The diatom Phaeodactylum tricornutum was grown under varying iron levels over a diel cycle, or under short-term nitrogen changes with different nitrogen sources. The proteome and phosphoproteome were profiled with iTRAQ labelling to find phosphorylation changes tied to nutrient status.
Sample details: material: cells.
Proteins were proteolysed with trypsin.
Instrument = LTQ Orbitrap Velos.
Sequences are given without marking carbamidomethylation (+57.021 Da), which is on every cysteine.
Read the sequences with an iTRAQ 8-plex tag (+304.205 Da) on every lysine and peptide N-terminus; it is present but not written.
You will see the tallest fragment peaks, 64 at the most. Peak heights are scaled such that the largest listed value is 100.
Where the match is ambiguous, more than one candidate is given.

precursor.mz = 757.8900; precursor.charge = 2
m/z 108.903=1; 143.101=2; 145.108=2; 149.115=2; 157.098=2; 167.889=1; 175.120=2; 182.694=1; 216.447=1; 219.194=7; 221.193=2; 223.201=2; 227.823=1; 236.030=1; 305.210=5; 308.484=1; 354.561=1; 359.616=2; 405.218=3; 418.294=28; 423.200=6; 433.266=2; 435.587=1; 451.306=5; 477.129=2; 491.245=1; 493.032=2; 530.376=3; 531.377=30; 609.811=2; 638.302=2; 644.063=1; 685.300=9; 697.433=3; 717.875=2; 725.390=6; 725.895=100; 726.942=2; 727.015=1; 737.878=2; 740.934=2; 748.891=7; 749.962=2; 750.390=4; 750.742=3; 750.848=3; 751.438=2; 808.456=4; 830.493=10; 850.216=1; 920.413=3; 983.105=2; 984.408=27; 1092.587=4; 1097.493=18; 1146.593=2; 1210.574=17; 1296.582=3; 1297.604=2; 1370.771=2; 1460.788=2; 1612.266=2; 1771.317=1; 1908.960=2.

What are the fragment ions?
175.120,y1
423.200,y3
685.300,y5
984.408,y8
1097.493,y9
418.294,b1
531.377,b2
830.493,b5
1092.587,b7
920.413,y8-CH4SO
725.895,parent-CH4SO(2+)
748.891,parent-H2O(2+)
305.210,tag ion

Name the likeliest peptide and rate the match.
* LLPSDFDM[Oxidation]TR [95%]

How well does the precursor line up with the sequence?
The m/z calculates to 757.8949, so the error is -6.5 ppm.